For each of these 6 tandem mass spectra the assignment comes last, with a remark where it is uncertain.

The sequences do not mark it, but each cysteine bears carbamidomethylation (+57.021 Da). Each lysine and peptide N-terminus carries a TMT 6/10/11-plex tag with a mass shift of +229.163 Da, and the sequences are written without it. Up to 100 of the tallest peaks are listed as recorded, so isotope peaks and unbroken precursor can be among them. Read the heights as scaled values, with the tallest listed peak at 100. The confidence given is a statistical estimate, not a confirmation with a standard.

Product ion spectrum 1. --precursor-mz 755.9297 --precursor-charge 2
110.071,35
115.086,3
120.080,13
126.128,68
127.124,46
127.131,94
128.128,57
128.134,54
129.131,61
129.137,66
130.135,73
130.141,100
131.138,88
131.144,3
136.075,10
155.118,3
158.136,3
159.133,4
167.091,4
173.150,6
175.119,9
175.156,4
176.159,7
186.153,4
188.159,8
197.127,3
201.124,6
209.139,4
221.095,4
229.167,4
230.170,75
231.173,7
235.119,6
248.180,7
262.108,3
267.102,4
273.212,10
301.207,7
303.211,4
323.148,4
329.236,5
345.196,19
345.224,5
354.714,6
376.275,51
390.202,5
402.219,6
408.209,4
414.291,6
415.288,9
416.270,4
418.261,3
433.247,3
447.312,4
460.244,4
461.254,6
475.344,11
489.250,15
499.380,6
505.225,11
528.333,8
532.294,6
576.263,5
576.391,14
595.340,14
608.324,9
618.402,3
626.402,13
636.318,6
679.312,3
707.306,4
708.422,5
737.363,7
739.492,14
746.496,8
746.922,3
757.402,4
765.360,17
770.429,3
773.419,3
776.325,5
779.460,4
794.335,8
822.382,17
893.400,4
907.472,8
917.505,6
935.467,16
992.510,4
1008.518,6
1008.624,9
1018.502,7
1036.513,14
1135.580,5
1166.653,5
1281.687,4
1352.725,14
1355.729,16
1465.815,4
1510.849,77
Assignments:
reporter: 130.141
reporter: 127.131
reporter: 131.138
p: 1510.849
cleaved tag: 230.170
reporter: 130.135
reporter: 126.128
reporter: 129.137
reporter: 129.131
reporter: 128.128
reporter: 128.134
y1: 376.275
reporter: 127.124
b1: 345.196
b5: 765.360
b6: 822.382
b7: 935.467
b3: 489.250
y3: 576.391
b8: 1036.513
imm(F): 120.080
y2: 475.344
a4: 608.324
y5: 746.496
a7: 907.472
cleaved tag 13C: 231.173
b8-H2O: 1018.502
a5: 737.363
b4: 636.318
b2: 402.219
a3: 461.254
a8: 1008.518
b9: 1135.580
y9: 1166.653
p-H2O(2+): 746.922
reporter: 131.144
Candidate sequences:
  DGSFEGLTVK, probability 0.99
Error: +0.3 ppm
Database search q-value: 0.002

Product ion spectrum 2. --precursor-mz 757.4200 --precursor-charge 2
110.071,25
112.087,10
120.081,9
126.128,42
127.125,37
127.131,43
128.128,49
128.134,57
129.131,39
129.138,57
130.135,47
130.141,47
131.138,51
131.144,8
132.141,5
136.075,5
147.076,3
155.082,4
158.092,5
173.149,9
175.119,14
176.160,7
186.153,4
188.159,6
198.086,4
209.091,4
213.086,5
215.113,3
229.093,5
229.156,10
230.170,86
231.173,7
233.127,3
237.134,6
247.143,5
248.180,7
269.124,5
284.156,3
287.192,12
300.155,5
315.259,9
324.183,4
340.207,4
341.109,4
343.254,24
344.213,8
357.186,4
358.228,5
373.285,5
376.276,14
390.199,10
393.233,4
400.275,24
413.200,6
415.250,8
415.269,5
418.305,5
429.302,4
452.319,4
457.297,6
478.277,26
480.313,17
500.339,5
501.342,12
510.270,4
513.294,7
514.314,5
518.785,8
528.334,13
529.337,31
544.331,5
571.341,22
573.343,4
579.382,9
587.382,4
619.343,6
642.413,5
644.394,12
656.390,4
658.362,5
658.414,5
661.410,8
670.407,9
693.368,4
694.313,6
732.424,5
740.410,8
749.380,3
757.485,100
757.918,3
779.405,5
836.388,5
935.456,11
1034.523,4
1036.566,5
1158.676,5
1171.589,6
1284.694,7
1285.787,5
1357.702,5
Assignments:
cleaved tag: 230.170
reporter: 129.138
reporter: 128.134
reporter: 131.138
reporter: 128.128
reporter: 130.135
reporter: 130.141
reporter: 127.131
reporter: 126.128
reporter: 129.131
reporter: 127.125
y4: 478.277
imm(H): 110.071
b1: 343.254
b2: 480.313
y1: 175.119
y8: 935.456
imm(R-NH3): 112.087
imm(F): 120.081
b3: 579.382
a1: 315.259
reporter: 131.144
b7(2+): 518.785
cleaved tag 13C: 231.173
y10: 1171.589
b7: 1036.566
y1-NH3: 158.092
y7: 836.388
reporter 13C: 132.141
y9: 1034.523
b7-NH3(2+): 510.270
a2: 452.319
y2-NH3: 215.113
Candidate sequences:
  LHVVENDFVGR, probability 0.99
Error: +0.2 ppm
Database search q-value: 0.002
Protein's organism: Mus musculus

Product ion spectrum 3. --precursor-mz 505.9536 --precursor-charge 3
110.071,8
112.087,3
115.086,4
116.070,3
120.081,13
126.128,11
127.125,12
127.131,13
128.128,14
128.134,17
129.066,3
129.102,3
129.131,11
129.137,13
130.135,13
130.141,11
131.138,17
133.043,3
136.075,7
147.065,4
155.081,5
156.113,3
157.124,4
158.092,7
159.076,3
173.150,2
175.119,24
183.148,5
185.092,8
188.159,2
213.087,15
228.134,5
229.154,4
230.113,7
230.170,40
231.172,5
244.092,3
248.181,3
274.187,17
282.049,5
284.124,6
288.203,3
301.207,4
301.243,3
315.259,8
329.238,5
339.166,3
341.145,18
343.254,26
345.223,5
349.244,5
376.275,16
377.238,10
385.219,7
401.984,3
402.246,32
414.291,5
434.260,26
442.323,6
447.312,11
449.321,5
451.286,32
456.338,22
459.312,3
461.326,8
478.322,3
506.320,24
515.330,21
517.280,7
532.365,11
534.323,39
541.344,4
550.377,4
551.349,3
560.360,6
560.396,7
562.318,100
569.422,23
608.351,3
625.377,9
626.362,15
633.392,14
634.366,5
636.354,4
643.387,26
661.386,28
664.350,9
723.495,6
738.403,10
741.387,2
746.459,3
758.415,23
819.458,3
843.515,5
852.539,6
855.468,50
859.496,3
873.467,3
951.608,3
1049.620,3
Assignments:
b3: 562.318
y8: 855.468
cleaved tag: 230.170
a3: 534.323
y4: 402.246
b4: 661.386
y6: 643.387
b2: 434.260
y1: 175.119
y7: 758.415
y5: 515.330
internal PDQ: 341.145
reporter: 128.134
reporter: 131.138
y6-NH3: 626.362
internal PD: 213.087
a4: 633.392
reporter: 128.128
reporter: 129.137
imm(F): 120.081
reporter: 127.131
reporter: 130.135
reporter: 127.125
reporter: 130.141
reporter: 126.128
reporter: 129.131
b1: 377.238
internal PD-CO: 185.092
y4-NH3: 385.219
y1-NH3: 158.092
cleaved tag 13C: 231.172
a1: 349.244
internal QV: 228.134
y3: 345.223
b6: 873.467
internal DQ: 244.092
y2: 288.203
imm(R-NH3): 112.087
y7-NH3: 741.387
Candidate sequences:
  FGQVPDQLGGLR, probability 0.99
Error: -1.2 ppm
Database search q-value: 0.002
Protein's organism: Mus musculus

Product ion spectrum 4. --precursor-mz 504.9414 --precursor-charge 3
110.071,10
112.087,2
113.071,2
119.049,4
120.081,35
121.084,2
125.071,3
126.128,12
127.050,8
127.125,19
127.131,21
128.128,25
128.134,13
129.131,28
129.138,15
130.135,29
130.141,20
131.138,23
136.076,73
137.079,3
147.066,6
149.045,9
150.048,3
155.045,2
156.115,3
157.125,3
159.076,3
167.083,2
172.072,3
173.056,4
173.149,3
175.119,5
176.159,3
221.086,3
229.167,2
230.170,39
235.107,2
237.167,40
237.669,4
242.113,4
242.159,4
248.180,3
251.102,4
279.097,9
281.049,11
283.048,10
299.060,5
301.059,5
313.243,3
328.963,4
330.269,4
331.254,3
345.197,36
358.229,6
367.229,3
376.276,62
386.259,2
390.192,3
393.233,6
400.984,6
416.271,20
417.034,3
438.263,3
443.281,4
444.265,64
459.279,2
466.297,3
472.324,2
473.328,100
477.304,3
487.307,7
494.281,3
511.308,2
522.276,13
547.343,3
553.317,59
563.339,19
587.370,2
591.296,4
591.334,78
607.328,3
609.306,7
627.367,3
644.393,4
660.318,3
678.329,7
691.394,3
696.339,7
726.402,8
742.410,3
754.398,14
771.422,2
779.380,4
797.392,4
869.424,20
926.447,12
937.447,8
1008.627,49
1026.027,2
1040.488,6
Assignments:
y2: 473.328
b3: 591.334
imm(Y): 136.076
b2: 444.265
y1: 376.276
y2(2+): 237.167
cleaved tag: 230.170
b1: 345.197
imm(F): 120.081
reporter: 130.135
reporter: 129.131
reporter: 128.128
reporter: 131.138
reporter: 127.131
reporter: 130.141
a2: 416.271
b5: 869.424
a3: 563.339
reporter: 127.125
reporter: 129.138
b4: 754.398
reporter: 128.134
reporter: 126.128
b6: 926.447
internal YD: 279.097
a4: 726.402
b7: 1040.488
internal DG: 173.056
y4: 644.393
internal YD-CO: 251.102
y2(2+) 13C: 237.669
internal GN: 172.072
imm(Y) 13C: 137.079
y4-NH3: 627.367
y3: 587.370
imm(F) 13C: 121.084
Candidate sequences:
  DVFYDGNPK, probability 0.99
Error: -0.1 ppm
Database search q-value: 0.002
Protein's organism: Mus musculus

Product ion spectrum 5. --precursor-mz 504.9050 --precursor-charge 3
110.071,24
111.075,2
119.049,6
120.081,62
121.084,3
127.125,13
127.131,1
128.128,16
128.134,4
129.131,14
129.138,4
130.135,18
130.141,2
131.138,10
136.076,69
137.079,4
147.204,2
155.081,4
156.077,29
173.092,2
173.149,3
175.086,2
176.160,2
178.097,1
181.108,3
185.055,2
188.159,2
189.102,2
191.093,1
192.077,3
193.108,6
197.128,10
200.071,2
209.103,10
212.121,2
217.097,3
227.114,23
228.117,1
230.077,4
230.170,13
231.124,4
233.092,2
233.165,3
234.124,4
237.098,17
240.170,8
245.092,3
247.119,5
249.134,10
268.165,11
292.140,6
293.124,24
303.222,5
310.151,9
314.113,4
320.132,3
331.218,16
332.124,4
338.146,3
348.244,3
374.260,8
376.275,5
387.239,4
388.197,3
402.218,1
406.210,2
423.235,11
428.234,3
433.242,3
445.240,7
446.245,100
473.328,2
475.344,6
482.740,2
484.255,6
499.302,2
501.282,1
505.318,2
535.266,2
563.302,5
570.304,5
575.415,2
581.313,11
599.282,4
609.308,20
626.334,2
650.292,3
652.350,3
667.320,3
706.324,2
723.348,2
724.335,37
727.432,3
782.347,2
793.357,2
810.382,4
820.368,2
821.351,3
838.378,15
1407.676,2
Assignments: -
Candidate sequences: not identified

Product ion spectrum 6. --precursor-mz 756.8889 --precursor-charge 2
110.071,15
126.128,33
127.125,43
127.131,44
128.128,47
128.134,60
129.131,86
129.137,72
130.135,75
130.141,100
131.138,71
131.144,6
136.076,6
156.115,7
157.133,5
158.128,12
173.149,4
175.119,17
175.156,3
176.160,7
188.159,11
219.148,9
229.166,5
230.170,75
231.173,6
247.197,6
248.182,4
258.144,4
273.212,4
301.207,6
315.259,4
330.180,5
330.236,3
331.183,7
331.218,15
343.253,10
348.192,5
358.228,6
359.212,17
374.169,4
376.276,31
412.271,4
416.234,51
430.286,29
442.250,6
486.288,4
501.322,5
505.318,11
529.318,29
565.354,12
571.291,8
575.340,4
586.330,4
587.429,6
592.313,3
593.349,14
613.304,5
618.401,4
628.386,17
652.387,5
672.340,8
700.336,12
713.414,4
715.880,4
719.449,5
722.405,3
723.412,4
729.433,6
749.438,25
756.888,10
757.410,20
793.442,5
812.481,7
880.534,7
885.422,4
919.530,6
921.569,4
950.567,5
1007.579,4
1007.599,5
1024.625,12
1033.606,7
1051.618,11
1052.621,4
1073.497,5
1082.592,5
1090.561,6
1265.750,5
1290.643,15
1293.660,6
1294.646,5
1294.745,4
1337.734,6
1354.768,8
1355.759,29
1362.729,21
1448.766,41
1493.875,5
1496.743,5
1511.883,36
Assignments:
reporter: 130.141
reporter: 129.131
reporter: 130.135
cleaved tag: 230.170
reporter: 129.137
reporter: 131.138
reporter: 128.134
reporter: 128.128
reporter: 127.131
reporter: 127.125
reporter: 126.128
y1: 376.276
y4: 749.438
b1: 359.212
a1: 331.218
b4-CH4SO: 700.336
y2: 505.318
p(2+): 756.888
b3-CH4SO: 571.291
y7-CH4SO: 1090.561
b2-CH4SO: 442.250
cleaved tag 13C: 231.173
reporter: 131.144
b7-CH4SO: 1073.497
y3: 652.387
Candidate sequences:
  EM(ox)EEPFEK, probability 0.55

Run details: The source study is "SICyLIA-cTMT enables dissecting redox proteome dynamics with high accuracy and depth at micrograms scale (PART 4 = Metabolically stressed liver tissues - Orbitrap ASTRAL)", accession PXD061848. Taxon: Mus musculus. Recorded for this sample: material: liver; mixed tmt channels: wild type and ob/ob liver. Digest: trypsin. Tandem mass spectra were obtained on Orbitrap Astral. Where isotope peaks gave a fragment's charge, it was converted to its singly charged m/z.